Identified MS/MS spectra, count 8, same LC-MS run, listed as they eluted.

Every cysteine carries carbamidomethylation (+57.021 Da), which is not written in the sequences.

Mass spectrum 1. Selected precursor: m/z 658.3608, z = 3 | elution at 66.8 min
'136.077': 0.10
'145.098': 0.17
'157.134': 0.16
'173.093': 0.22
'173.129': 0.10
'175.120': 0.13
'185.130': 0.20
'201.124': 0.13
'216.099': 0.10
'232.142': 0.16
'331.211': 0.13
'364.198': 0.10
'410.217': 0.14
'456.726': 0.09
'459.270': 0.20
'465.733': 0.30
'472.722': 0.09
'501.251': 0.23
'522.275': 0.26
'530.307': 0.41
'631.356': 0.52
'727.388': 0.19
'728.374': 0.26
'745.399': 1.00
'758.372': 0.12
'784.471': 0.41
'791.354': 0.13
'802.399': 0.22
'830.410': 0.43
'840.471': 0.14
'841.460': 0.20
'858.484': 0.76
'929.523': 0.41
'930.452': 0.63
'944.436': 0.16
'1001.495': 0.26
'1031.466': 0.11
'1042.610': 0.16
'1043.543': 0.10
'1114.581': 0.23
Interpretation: ATDGKTDLQLALNTAQVGR via the M+1 peak
Confidence in the match: firm
Molecular formula: C82H142N26O30
Matched intensity: 75%
Cleavages seen: 12 of 18
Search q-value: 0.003
Matched peaks: 145.098 = a2; 157.134 = internal LA-CO; 173.093 = b2; 175.120 = y1; 185.130 = internal LA; 216.099 = internal NT; 232.142 = y2; 331.211 = y3; 364.198 = y7-H2O++; 456.726 = b9-H2O++; 459.270 = y4; 465.733 = b9++; 522.275 = b10++; 530.307 = y5; 631.356 = y6; 727.388 = y7-H2O; 728.374 = y7-NH3; 745.399 = y7; 802.399 = b8; 840.471 = y8-H2O; 841.460 = y8-NH3; 858.484 = y8; 929.523 = y9; 930.452 = b9; 1042.610 = y10; 1043.543 = b10; 1114.581 = b11

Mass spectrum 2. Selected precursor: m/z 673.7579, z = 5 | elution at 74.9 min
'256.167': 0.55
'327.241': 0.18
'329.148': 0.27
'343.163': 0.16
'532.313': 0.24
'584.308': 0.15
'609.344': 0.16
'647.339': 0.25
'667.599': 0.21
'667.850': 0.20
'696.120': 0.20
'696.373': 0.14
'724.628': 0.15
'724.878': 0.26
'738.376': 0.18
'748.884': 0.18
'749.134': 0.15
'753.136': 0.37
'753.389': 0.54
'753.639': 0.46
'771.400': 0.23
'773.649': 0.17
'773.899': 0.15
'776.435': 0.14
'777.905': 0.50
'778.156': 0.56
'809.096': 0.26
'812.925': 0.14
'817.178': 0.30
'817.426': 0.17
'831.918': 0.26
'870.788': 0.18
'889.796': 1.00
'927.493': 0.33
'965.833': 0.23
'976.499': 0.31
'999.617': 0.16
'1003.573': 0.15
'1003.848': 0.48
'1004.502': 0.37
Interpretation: VGVVNDLGGQLVDKGHINSDEIKDTIDGLNTK via the M+1 peak
Confidence in the match: good
Molecular formula: C143H239N41O52
Matched intensity: 47%
Cleavages seen: 14 of 31
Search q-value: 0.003
Matched peaks: 256.167 = b3; 329.148 = internal VND; 343.163 = internal NDL; 532.313 = y5; 584.308 = b6; 609.344 = y11++; 647.339 = y6; 738.376 = y20+++; 771.400 = y21+++; 809.096 = y22+++; 831.918 = y15++; 870.788 = y24+++; 889.796 = y25+++; 927.493 = y26+++; 965.833 = y27+++; 976.499 = y9; 1003.848 = y28+++

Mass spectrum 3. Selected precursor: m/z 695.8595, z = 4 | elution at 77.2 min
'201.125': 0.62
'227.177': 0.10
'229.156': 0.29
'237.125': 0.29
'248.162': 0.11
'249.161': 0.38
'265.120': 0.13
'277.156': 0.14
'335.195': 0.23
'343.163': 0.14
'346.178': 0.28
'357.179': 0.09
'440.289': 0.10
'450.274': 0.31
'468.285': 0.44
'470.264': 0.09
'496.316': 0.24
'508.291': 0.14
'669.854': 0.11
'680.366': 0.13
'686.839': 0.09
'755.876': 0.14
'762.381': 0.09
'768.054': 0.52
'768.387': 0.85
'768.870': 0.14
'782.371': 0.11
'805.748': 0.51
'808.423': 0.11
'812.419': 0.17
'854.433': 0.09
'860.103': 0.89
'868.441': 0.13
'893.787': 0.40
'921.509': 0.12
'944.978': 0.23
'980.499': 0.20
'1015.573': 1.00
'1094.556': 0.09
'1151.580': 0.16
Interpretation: VTYINDLAHQLGDEGHPDIELISTK via the M+2 peak
Confidence in the match: firm
Molecular formula: C122H192N32O42
Matched intensity: 75%
Cleavages seen: 13 of 24
Matched peaks: 201.125 = b2; 227.177 = internal LI; 237.125 = internal TY-CO; 248.162 = y2; 249.161 = internal YI-CO; 265.120 = internal TY; 277.156 = internal YI; 335.195 = y3; 343.163 = internal IND; 346.178 = b3-H2O; 508.291 = y9++; 669.854 = y12++; 755.876 = y14++; 768.054 = y21+++; 768.387 = y21+++ M+1; 805.748 = y22+++; 812.419 = y15++; 860.103 = y23+++; 893.787 = y24+++; 944.978 = y17++; 980.499 = y18++; 1015.573 = y9; 1094.556 = y20++; 1151.580 = y21++

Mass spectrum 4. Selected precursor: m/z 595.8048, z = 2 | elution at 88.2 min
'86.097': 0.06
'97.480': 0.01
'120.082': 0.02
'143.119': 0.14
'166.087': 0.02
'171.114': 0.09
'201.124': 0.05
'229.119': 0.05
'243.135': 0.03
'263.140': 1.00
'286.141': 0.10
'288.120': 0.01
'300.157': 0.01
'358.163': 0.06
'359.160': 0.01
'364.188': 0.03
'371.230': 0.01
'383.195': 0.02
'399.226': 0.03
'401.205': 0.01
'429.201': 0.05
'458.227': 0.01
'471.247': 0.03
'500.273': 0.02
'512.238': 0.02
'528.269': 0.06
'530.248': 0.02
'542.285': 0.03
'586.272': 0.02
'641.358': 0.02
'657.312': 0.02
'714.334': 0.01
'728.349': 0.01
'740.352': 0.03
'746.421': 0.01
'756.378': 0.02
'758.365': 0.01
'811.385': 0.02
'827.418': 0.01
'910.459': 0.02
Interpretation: AVDLELDATPF
Confidence in the match: firm
Molecular formula: C54H83N11O19
Matched intensity: 89%
Cleavages seen: 9 of 10
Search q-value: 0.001
Matched peaks: 86.097 = imm. L/I; 120.082 = imm. F; 143.119 = a2; 166.087 = y1; 171.114 = b2; 201.124 = internal DL-CO; 229.119 = internal DL; 243.135 = internal LE; 263.140 = y2; 286.141 = b3; 288.120 = internal DAT; 300.157 = internal LDA; 358.163 = internal DLE; 364.188 = y3; 371.230 = a4; 399.226 = b4; 401.205 = internal LDAT; 429.201 = internal ELDA; 471.247 = internal DLEL; 500.273 = a5; 528.269 = b5; 641.358 = b6; 756.378 = b7; 827.418 = b8; 910.459 = b9-H2O

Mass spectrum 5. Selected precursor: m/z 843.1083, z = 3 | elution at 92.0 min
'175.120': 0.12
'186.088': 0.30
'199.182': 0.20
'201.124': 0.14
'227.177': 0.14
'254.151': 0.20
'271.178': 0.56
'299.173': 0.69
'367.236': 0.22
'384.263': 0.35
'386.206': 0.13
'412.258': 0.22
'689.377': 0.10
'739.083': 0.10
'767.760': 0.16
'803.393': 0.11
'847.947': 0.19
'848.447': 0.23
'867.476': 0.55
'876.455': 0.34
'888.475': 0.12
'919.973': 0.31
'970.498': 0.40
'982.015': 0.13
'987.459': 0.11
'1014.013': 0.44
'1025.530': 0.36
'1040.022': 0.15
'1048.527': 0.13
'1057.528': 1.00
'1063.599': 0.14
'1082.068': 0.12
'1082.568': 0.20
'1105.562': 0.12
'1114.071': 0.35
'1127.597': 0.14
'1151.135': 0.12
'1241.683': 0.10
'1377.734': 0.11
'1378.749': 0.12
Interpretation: GGALLSSTSGPGYHIMIPFLTSYR via the M+2 peak
Confidence in the match: good
Molecular formula: C115H177N29O33S
Matched intensity: 69%
Cleavages seen: 11 of 23
Matched peaks: 175.120 = y1; 186.088 = b3; 199.182 = internal LL-CO; 201.124 = internal LS; 227.177 = internal LL; 271.178 = a4; 299.173 = b4; 384.263 = a5; 412.258 = b5; 689.377 = y11++; 847.947 = y14++; 848.447 = y14++ M+1; 876.455 = y15++; 919.973 = y16++; 970.498 = y17++; 1014.013 = y18++; 1048.527 = y19-H2O++; 1057.528 = y19++; 1105.562 = y20-NH3++; 1114.071 = y20++; 1127.597 = y9; 1377.734 = y11; 1378.749 = y11 M+1

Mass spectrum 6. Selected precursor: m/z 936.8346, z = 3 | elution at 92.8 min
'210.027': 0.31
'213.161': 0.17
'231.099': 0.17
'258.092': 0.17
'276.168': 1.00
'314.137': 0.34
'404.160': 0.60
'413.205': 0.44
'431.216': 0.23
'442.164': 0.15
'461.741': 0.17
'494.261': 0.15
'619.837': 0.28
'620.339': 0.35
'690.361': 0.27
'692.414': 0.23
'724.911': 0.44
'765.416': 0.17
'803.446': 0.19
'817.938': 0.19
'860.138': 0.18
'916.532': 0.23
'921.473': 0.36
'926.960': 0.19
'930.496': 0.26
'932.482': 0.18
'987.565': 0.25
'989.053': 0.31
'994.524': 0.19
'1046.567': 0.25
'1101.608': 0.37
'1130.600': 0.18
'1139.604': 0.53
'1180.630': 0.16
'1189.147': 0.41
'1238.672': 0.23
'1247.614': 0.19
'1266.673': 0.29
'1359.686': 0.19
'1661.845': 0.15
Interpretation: ETTVVWDKLTGEPLHNAIIWLDTR via the M+1 peak
Confidence in the match: firm
Molecular formula: C128H199N33O38
Matched intensity: 70%
Cleavages seen: 14 of 23
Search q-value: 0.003
Matched peaks: 231.099 = b2; 276.168 = y2; 314.137 = b3-H2O; 413.205 = b4-H2O; 431.216 = b4; 619.837 = y10++; 620.339 = y10++ M+1; 690.361 = y5; 724.911 = y12++; 803.446 = y6; 817.938 = y14++; 916.532 = y7; 930.496 = prec-H2O+++; 987.565 = y8; 989.053 = y17++; 994.524 = b18-NH3++; 1046.567 = y18++; 1101.608 = y9; 1130.600 = y19-H2O++; 1139.604 = y19++; 1180.630 = y20-NH3++; 1189.147 = y20++; 1238.672 = y10; 1266.673 = b22++; 1359.686 = b12

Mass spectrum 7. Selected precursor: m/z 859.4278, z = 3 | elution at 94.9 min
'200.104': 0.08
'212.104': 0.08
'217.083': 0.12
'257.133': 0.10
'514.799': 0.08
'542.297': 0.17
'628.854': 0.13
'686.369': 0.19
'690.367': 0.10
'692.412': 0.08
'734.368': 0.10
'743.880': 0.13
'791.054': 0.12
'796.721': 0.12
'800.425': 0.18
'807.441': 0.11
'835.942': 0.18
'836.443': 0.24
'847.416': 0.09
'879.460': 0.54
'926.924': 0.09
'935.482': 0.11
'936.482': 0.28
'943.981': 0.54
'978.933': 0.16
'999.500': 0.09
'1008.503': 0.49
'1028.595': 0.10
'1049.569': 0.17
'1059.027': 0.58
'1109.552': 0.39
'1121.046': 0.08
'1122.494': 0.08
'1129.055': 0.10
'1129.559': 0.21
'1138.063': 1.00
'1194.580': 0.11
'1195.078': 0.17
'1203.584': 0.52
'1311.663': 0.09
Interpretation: AVMGTTEESAIDDLDEILNIRDR
Confidence in the match: firm
Molecular formula: C106H178N30O42S
Matched intensity: 74%
Cleavages seen: 13 of 22
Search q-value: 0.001
Matched peaks: 217.083 = internal ES; 514.799 = y8++; 628.854 = y10++; 686.369 = y11++; 743.880 = y12++; 800.425 = y13++; 835.942 = y14++; 836.443 = y14++ M+1; 879.460 = y15++; 943.981 = y16++; 999.500 = y17-H2O++; 1008.503 = y17++; 1028.595 = y8; 1059.027 = y18++; 1109.552 = y19++; 1129.055 = y20-H2O++; 1129.559 = y20-NH3++; 1138.063 = y20++; 1194.580 = y21-H2O++; 1195.078 = y21-NH3++; 1203.584 = y21++

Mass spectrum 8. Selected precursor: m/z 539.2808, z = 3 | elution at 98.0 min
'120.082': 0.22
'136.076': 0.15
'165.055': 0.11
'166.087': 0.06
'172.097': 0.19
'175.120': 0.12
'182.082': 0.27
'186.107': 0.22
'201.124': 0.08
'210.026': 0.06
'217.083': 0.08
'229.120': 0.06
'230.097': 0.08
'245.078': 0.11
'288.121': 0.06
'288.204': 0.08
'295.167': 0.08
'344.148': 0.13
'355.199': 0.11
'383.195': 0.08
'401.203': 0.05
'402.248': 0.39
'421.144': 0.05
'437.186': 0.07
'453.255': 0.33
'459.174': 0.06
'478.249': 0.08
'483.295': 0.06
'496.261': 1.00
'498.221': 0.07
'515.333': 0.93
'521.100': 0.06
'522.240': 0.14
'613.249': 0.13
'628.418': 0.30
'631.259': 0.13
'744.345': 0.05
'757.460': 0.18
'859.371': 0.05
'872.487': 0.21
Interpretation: ESAIDDLDEILNIR
Confidence in the match: firm
Molecular formula: C68H114N18O27
Matched intensity: 50%
Cleavages seen: 11 of 13
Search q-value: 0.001
Matched peaks: 175.120 = y1; 201.124 = internal ID-CO; 217.083 = b2; 229.120 = internal ID; 245.078 = internal DE; 288.121 = b3; 288.204 = y2; 344.148 = internal IDD; 383.195 = b4-H2O; 401.203 = b4; 402.248 = y3; 459.174 = internal DDLD; 498.221 = b5-H2O; 515.333 = y4; 613.249 = b6-H2O; 628.418 = y5; 631.259 = b6; 744.345 = b7; 757.460 = y6; 859.371 = b8; 872.487 = y7

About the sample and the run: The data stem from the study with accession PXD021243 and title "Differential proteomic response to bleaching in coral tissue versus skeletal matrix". Experimental condition: organism: Montipora capitata; material: skeletal matrix; treatment: non-bleached. Digestion of the proteins employed trypsin. These are HCD spectra acquired on Q Exactive.